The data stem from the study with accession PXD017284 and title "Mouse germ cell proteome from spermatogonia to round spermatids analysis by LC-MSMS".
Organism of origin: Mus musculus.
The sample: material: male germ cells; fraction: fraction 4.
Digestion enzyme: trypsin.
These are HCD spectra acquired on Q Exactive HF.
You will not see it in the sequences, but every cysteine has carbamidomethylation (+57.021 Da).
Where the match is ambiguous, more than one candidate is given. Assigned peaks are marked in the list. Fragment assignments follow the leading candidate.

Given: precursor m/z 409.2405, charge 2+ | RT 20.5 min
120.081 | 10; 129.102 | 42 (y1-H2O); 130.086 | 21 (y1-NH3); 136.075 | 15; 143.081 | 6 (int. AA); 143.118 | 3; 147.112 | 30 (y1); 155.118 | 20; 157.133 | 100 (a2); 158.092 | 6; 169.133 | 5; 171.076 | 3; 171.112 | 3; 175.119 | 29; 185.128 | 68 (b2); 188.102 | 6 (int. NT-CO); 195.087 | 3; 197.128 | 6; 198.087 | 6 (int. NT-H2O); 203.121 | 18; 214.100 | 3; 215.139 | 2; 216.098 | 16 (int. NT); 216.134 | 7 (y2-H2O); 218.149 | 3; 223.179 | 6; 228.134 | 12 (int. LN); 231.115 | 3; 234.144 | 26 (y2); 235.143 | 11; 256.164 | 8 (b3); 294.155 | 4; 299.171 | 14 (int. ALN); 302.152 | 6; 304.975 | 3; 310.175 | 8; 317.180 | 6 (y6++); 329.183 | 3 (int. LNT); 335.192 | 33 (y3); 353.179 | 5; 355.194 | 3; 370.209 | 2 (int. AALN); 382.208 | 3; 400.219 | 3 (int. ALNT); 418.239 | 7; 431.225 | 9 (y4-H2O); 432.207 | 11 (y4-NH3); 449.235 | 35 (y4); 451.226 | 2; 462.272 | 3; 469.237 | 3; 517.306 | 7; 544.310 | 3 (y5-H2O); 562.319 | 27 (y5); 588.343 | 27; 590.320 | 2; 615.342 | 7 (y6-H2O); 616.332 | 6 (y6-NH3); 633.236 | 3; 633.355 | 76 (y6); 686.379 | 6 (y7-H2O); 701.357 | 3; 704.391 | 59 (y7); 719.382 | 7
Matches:
- LAALNTSK, confident
Monoisotopic mass: 816.4705 Da | Precursor error: -5.0 ppm | Bond coverage: 7 of 7 | Organism: Mus musculus | Residues the ladder does not order: none
Probably mixed in: VMAVAATR (2+, m/z 409.73): 175.119 -> y1; 231.115 -> b2; 302.152 -> b3; 418.239 -> y4; 517.306 -> y5; 588.343 -> y6; 719.382 -> y7